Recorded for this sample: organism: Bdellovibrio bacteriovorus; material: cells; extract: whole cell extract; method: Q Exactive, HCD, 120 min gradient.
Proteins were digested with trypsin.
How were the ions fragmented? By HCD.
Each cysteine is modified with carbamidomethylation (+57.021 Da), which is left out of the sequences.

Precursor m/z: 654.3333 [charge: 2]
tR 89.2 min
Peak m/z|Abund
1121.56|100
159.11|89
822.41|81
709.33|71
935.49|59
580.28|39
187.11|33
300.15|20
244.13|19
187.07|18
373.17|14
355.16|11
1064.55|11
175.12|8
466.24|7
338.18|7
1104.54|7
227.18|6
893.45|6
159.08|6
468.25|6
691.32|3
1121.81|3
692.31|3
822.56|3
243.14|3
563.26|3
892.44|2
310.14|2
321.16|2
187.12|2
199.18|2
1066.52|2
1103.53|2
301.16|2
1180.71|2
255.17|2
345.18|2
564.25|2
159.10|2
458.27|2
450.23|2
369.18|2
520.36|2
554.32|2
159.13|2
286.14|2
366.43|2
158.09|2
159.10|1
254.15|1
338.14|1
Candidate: SVGELLENQYR [very high, 99%]
Molecular formula: C56H90N16O20
Calculated monoisotopic mass: 1306.6517 Da
Precursor error: +0.2 ppm
Matched intensity: 87%
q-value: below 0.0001
From protein: DNA-directed RNA polymerase subunit beta (rpoB, Q6MJ09)
Annotation:
y1: 175.12
y2: 338.18
y3: 466.24
y4: 580.28
y5: 709.33
y6: 822.41
y7: 935.49
y9: 1121.56
b2: 187.11
b3: 244.13
b4: 373.17
y1-NH3: 158.09
y2-NH3: 321.16
y4-NH3: 563.26
y5-H2O: 691.32
a2: 159.11
a4: 345.18
internal GE-CO: 159.08
internal GE: 187.07
internal LL-CO: 199.18
internal LL: 227.18
internal EL: 243.14
internal VGE: 286.14
internal GEL: 300.15